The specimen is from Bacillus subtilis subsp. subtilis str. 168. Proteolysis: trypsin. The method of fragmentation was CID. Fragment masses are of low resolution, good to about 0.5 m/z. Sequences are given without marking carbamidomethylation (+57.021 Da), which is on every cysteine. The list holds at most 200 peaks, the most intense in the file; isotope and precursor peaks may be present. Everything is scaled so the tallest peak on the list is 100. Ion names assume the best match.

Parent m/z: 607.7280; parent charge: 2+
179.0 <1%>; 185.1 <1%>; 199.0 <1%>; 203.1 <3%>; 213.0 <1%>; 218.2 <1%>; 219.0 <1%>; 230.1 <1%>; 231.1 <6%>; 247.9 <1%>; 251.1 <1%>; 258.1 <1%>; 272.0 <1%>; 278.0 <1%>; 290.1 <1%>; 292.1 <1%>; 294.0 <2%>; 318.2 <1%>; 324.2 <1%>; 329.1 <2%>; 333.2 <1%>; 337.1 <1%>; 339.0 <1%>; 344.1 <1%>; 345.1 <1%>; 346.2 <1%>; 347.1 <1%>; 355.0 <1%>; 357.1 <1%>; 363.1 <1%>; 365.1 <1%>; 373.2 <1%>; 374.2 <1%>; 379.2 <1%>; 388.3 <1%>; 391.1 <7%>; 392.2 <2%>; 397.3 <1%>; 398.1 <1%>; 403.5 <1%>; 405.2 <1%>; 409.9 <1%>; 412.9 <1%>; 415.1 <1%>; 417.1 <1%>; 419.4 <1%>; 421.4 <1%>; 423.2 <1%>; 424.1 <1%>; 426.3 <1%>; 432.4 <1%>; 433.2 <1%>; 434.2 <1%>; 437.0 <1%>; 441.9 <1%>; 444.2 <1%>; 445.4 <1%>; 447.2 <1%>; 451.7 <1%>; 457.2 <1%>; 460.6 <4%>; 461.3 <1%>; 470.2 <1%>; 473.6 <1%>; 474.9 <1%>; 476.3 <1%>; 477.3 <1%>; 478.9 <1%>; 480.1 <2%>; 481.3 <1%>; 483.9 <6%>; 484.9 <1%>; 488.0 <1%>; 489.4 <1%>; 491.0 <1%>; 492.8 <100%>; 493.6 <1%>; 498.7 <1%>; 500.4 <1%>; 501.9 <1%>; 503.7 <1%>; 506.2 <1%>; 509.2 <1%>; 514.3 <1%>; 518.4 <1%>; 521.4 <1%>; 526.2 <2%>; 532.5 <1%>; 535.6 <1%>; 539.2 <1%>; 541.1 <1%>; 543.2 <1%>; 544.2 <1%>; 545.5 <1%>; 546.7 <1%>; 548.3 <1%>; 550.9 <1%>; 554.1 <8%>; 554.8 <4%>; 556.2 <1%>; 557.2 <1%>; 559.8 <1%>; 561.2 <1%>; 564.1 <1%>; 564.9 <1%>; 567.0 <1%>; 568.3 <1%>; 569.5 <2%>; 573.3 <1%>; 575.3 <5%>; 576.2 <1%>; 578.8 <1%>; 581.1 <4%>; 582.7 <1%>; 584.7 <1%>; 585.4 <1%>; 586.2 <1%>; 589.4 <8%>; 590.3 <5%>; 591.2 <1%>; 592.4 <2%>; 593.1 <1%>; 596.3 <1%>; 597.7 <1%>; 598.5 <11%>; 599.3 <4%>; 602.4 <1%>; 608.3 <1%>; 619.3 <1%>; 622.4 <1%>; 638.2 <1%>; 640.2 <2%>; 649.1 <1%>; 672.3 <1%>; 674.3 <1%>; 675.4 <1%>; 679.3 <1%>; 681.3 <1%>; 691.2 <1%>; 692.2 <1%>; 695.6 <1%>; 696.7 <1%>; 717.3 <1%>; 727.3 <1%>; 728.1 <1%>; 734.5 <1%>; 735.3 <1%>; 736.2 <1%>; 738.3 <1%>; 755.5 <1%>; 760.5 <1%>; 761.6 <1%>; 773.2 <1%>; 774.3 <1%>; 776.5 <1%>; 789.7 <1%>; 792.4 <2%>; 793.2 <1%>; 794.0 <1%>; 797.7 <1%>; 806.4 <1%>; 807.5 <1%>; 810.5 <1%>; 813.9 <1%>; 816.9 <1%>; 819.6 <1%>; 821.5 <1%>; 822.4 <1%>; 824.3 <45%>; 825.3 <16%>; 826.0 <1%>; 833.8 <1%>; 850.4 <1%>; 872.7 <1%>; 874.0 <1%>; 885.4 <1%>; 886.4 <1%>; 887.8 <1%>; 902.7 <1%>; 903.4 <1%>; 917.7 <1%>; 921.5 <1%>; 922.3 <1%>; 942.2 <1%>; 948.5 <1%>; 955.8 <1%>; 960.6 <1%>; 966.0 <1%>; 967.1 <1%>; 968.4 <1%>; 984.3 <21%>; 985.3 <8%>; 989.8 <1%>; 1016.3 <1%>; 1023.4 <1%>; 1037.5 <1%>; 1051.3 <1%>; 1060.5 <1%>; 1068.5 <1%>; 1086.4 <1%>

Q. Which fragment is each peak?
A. 294.0 y_2, 480.1 y_4, 824.3 y_7, 984.3 y_8, 492.8 y_8(2+), 231.1 b_2, 391.1 b_3, 575.3 b_5, 483.9 y_8-18(2+), 203.1 a_2, 598.5 prec-18(2+), 392.2 b_3 iso1, 576.2 b_5 iso1, 825.3 y_7 iso1, 985.3 y_8 iso1

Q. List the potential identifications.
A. TECPSCGEM[Oxidation]K
P(correct): 99%
Runners-up: none

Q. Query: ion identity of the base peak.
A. mz=492.8; ion=y_8(2+); description=the last 8 residues (CPSCGEMK), charge 2+